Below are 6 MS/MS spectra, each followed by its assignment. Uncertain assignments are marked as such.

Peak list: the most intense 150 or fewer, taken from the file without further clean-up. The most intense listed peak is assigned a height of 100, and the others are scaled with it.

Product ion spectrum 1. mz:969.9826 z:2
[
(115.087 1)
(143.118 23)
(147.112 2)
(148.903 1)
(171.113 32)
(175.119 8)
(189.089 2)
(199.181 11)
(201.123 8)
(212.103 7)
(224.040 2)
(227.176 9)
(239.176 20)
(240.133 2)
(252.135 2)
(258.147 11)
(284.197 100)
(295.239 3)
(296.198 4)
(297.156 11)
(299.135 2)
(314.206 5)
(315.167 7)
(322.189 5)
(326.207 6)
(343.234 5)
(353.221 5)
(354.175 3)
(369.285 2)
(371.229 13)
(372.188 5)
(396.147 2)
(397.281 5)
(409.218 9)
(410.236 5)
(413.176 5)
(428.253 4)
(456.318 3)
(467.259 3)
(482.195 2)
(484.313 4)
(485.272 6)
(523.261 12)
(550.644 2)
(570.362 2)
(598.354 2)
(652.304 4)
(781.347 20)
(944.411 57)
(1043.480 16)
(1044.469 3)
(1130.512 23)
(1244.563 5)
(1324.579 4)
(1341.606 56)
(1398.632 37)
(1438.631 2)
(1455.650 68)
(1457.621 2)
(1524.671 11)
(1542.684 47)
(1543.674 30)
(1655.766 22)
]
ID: no peptide assigned

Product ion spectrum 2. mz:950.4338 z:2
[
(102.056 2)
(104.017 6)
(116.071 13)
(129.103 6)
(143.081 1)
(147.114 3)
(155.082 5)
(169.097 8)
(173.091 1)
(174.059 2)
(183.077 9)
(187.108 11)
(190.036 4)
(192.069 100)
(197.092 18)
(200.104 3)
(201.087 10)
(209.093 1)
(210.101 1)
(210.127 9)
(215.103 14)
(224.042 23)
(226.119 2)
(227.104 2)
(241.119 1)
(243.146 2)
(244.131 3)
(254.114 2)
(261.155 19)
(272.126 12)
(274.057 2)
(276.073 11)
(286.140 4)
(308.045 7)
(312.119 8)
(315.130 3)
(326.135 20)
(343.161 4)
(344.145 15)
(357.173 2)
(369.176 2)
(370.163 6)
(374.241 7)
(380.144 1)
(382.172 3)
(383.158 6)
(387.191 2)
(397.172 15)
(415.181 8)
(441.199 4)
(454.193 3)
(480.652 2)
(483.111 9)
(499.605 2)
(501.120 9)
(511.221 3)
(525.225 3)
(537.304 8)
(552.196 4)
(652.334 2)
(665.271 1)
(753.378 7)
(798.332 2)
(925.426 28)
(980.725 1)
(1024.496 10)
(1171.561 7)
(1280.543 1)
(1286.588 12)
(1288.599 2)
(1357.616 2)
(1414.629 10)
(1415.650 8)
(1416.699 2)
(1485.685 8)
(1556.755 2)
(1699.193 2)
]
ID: E[+14.0157]AEAAGADFVGDTDYINK
Reliability: tentative
Also possible: EAE[+14.0157]AAGADFVGDTDYINK, doubtful
The fragments leave the site open.
Explained peaks under the best match:
- immonium E, 102.056
- a1+, 116.071
- y1-H2O+, 129.103
- int(AA), 143.081
- y1+, 147.114
- int(AE-CO), 173.091
- int(AE-H2O), 183.077
- a2+, 187.108
- b2-H2O+, 197.092
- int(AAG), 200.104
- int(AE), 201.087
- b2+, 215.103
- y2-H2O+, 243.146
- y2-NH3+, 244.131
- int(AEA-H2O), 254.114
- y2+, 261.155
- int(AEA), 272.126
- int(AGAD), 315.130
- b3-H2O+, 326.135
- int(AEAA), 343.161
- b3+, 344.145
- y3+, 374.241
- int(TDY), 380.144
- b4-H2O+, 397.172
- b4+, 415.181
- b6-H2O+, 525.225
- y4+, 537.304
- y5+, 652.334
- y6+, 753.378
- y8+, 925.426
- y9+, 1024.496
- y10+, 1171.561
- y11+, 1286.588
- y12+, 1357.616
- y14+, 1485.685

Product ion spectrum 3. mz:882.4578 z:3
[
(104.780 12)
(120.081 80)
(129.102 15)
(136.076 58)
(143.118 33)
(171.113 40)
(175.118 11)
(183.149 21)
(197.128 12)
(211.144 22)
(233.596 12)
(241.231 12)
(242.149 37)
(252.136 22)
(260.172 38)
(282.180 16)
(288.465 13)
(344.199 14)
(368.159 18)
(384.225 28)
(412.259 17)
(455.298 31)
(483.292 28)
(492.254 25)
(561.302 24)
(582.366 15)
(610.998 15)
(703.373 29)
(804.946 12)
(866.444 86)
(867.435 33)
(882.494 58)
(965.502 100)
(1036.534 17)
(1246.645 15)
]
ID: AVAAGIVGVQVDGM[+15.9949]DPLAVYAATAE[+14.0157]AR
Reliability: doubtful
Also possible: AVAAGIVGVQVDGM[+15.9949]DPLAVYAATAEAR[+14.0157], doubtful
The fragments leave the site open.
Explained peaks under the best match:
- immonium Y, 136.076
- a2+, 143.118
- b2+, 171.113
- y1+, 175.118
- int(PL-CO), 183.149
- int(PL), 211.144
- b3+, 242.149
- int(PLA), 282.180
- int(VGVQ), 384.225
- a6+, 455.298
- b6+, 483.292
- y5+, 561.302
- b7+, 582.366
- y7+, 703.373
- y8+, 866.444
- y9+, 965.502
- y10+, 1036.534

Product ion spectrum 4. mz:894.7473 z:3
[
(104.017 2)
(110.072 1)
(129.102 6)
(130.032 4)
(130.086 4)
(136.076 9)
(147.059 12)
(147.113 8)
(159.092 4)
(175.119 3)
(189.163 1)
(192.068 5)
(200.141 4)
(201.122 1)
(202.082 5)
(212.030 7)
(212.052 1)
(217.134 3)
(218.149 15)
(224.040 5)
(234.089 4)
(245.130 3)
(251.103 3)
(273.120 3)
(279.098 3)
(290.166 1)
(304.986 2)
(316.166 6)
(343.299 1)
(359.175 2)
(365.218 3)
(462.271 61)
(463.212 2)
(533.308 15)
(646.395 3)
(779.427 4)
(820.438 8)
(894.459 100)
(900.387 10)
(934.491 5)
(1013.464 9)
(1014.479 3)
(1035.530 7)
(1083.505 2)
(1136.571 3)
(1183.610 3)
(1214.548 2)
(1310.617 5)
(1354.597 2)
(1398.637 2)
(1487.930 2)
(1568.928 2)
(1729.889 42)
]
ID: unidentified

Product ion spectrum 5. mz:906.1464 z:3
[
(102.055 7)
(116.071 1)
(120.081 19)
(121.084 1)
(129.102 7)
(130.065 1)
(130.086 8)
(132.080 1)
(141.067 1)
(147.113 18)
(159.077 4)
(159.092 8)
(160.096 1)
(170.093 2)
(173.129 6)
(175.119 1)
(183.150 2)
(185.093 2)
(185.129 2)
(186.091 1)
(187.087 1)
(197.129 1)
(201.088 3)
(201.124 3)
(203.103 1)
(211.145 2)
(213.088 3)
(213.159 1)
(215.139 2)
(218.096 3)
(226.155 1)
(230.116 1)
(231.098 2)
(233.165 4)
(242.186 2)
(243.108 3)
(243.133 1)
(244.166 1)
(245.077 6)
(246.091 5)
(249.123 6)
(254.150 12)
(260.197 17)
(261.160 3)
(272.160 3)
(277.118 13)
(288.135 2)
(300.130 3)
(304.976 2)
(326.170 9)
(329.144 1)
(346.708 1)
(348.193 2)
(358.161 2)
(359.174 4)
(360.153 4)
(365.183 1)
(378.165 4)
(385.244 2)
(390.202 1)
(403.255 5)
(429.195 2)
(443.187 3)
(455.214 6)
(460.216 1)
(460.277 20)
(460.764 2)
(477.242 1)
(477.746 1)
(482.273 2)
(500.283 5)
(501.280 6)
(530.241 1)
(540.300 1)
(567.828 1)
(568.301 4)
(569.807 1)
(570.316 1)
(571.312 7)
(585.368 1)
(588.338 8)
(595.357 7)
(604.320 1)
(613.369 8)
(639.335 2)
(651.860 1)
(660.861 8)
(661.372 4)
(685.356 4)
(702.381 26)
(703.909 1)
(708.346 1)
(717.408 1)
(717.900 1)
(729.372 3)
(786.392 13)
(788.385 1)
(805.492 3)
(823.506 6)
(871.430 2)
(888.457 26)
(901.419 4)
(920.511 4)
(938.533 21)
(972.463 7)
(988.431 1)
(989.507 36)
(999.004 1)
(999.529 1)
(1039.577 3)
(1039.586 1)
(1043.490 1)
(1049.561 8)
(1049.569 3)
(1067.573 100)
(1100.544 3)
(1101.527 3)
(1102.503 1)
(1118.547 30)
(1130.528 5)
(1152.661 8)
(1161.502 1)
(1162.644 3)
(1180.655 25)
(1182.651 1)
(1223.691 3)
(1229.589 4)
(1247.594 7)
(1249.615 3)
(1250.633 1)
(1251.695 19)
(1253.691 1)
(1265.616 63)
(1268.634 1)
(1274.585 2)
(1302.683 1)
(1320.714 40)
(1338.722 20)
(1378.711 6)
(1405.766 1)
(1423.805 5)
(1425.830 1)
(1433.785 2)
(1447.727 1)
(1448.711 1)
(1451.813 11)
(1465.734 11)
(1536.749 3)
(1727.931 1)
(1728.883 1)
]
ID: ETLRLPLDEIASIFETWNQGE[+14.0157]LK
Reliability: fairly confident
Calculated mass: 2715.4119 Da
Explained peaks:
- a1+, 102.055
- immonium F, 120.081
- immonium F M+1, 121.084
- y1-H2O+, 129.102
- y1-NH3+, 130.086
- int(AS-H2O), 141.067
- y1+, 147.113
- int(AS), 159.077
- immonium W, 159.092
- immonium W M+1, 160.096
- int(SI-CO), 173.129
- int(LP-CO), 183.150
- int(IA), 185.129
- int(TL-H2O), 197.129
- int(GE[+14.0157]), 201.088
- int(SI), 201.124
- a2+, 203.103
- int(LP), 211.145
- b2-H2O+, 213.088
- int(TL), 215.139
- b2+, 231.098
- int(IF-CO), 233.165
- y2-H2O+, 242.186
- int(NQ), 243.108
- int(EI), 243.133
- int(DE), 245.077
- int(FE-CO), 249.123
- int(IAS-H2O), 254.150
- y2+, 260.197
- int(IF), 261.160
- int(IAS), 272.160
- int(FE), 277.118
- int(TW), 288.135
- int(NQG), 300.130
- b3-H2O+, 326.170
- int(QGE[+14.0157]), 329.144
- b6-H2O++, 346.708
- int(SIF), 348.193
- int(LDE), 358.161
- int(FET-H2O), 360.153
- int(FET), 378.165
- y3-H2O+, 385.244
- int(IFE), 390.202
- y3+, 403.255
- int(DEIA), 429.195
- int(NQGE[+14.0157]), 443.187
- int(PLDE), 455.214
- y4+, 460.277
- b8-H2O++, 460.764
- b4-H2O+, 482.273
- b4+, 500.283
- int(PLDEI), 568.301
- y5-NH3+, 571.312
- a5+, 585.368
- y5+, 588.338
- b5-H2O+, 595.357
- b5+, 613.369
- int(PLDEIA), 639.335
- b12-H2O++, 660.861
- y6-NH3+, 685.356
- y6+, 702.381
- b13-H2O++, 717.408
- b13-NH3++, 717.900
- b7-H2O+, 805.492
- b7+, 823.506
- y7-NH3+, 871.430
- y7+, 888.457
- b8-H2O+, 920.511
- b8+, 938.533
- y8+, 989.507
- a9+, 1039.577
- b9-H2O+, 1049.561
- b9+, 1067.573
- y9-H2O+, 1100.544
- y9-NH3+, 1101.527
- y9+, 1118.547
- a10+, 1152.661
- b10-H2O+, 1162.644
- b10+, 1180.655
- y10-H2O+, 1247.594
- b11+, 1251.695
- y10+, 1265.616
- b12-H2O+, 1320.714
- b12+, 1338.722
- y11+, 1378.711
- y12-H2O+, 1447.727
- y12-NH3+, 1448.711
- b13+, 1451.813
- y12+, 1465.734
- b15+, 1727.931

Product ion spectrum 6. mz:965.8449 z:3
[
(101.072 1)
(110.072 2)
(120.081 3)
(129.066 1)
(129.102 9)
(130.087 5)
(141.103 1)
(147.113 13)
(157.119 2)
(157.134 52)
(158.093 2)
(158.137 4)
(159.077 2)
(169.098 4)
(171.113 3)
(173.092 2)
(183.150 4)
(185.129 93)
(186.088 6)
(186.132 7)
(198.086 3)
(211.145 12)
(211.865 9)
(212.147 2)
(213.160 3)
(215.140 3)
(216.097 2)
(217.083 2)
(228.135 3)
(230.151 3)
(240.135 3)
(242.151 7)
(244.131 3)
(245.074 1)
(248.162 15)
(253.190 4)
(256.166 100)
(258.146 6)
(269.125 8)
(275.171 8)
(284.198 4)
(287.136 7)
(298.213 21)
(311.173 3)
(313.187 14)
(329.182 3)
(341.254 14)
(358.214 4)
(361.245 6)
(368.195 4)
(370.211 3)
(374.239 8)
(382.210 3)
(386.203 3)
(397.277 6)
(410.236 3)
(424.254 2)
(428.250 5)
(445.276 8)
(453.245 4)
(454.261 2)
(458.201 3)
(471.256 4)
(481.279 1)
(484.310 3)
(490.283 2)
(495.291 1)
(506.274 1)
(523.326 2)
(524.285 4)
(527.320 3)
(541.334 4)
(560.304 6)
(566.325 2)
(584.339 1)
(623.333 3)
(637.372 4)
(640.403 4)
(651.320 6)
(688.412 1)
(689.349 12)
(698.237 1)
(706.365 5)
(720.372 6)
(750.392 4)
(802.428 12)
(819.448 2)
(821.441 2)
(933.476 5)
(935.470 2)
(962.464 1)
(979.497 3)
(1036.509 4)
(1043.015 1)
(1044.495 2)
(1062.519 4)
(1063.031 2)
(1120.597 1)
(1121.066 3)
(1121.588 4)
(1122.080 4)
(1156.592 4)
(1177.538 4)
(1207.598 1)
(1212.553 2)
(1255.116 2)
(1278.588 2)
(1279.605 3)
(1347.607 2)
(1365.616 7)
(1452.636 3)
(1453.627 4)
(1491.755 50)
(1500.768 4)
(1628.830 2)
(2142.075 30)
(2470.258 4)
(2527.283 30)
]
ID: ALAIGGTAVGTGINAHPEFGELVSE[+14.0157]EITK
Reliability: leaning
Also possible: ALAIGGTAVGTGINAHPEFGELVSEE[+14.0157]ITK, doubtful; ALAIGGTAVGTGINAHPE[+14.0157]FGELVSEEITK, doubtful
The fragments leave the site open.
Explained peaks under the best match:
- immonium H, 110.072
- immonium F, 120.081
- y1-H2O+, 129.102
- y1-NH3+, 130.087
- y1+, 147.113
- a2+, 157.134
- int(NA-CO), 158.093
- a2+ M+1, 158.137
- int(GT), 159.077
- int(IG), 171.113
- int(TA), 173.092
- b2+, 185.129
- int(NA), 186.088
- b2+ M+1, 186.132
- int(GGT-H2O), 198.086
- int(LV), 213.160
- int(IT), 215.140
- int(GGT), 216.097
- int(IN), 228.135
- y2-H2O+, 230.151
- int(VGT-H2O), 240.135
- int(AIG), 242.151
- y2+, 248.162
- b3+, 256.166
- int(VGT), 258.146
- int(GGTA), 287.136
- int(LAI), 298.213
- int(IGGT), 329.182
- y3+, 361.245
- int(TGIN), 386.203
- y4+, 490.283
- b7-H2O+, 566.325
- b7+, 584.339
- b8-H2O+, 637.372
- y12-NH3++, 689.349
- y6+, 720.372
- y7-NH3+, 802.428
- y7+, 819.448
- y19++, 1043.015
- y20-H2O++, 1062.519
- y21++, 1121.066
- y22++, 1156.592
- y25-H2O++, 1255.116
- y13+, 1491.755
- y14+, 1628.830
- y20+, 2142.075
- y24+, 2470.258
- y25+, 2527.283

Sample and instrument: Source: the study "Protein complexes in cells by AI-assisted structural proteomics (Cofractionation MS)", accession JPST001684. The sample analysed here came from Bacillus subtilis subsp. subtilis str. 168. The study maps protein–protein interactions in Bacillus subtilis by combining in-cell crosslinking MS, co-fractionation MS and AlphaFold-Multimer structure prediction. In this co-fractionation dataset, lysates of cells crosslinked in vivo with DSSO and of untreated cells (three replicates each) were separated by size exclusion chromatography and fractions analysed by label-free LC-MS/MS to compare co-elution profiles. Cleaved with trypsin. The peptides were measured on Q Exactive.